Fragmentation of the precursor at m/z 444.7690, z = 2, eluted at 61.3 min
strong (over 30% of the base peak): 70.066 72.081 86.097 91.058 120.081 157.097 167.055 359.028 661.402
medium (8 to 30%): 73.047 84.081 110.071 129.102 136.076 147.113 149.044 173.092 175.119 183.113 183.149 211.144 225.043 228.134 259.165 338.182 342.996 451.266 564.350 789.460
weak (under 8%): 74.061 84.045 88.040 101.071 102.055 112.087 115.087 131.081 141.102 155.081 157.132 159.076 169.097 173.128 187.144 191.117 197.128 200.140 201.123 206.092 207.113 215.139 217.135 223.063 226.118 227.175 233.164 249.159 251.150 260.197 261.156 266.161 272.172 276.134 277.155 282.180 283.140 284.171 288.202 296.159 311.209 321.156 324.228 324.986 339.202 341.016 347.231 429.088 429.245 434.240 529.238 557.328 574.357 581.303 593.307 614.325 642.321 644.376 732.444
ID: VGAPLLYR (99%)
Mods: none
Molecular formula: C42H69N11O10
Share of listed intensity explained: 56%
Bonds covered: 7 of 7
Taxon: Schistosoma mansoni
Measured neutral mass: 887.523 Da
Ion assignments: 70.066: imm P; 72.081: imm V; 86.097: imm L/I; 112.087: imm R-NH3; 129.102: a2; 136.076: imm Y; 141.102: int AP-CO; 157.097: b2; 169.097: int AP; 175.119: y1; 183.149: int PL-CO; 200.140: a3; 211.144: int PL; 226.118: int GAP; 227.175: int LL; 228.134: b3; 249.159: int LY-CO; 277.155: int LY; 282.180: int APL; 321.156: y2-NH3; 324.228: int PLL; 338.182: y2; 339.202: int GAPL; 434.240: y3-NH3; 451.266: y3; 564.350: y4; 644.376: y5-NH3; 661.402: y5; 732.444: y6; 789.460: y7

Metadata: The analysed material came from Schistosoma mansoni. Sample conditions: material: male head; time: adult, 45 days after mouse infection; sex: male. Proteins were digested with trypsin.